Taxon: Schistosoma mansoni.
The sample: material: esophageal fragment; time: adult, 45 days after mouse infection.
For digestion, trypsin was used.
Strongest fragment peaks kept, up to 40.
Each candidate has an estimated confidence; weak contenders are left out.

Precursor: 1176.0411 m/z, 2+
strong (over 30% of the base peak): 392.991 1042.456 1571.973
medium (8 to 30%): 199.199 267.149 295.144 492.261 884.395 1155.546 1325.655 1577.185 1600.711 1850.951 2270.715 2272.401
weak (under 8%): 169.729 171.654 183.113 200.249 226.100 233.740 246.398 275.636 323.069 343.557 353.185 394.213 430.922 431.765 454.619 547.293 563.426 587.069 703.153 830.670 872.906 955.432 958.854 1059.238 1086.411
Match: FFVLDEC[+57.0215]DGLLSAGYGDMVSR (confidence 90%)
Elemental formula: C103H155N25O34S2
Calculated monoisotopic mass: 2350.0610 Da
Error: +2.8 ppm
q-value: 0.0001
Species: Schistosoma mansoni
Observed mass: 2350.068 Da
Residues the ladder does not order: L4-E6, C7-D8, G9-L10, G14-D17, M18-R21
Assigned peaks: 492.261 y4, 884.395 y8, 955.432 y9, 1042.456 y10, 1155.546 y11, 1325.655 y13, 1600.711 y15, 295.144 b2, 394.213 b3, 267.149 a2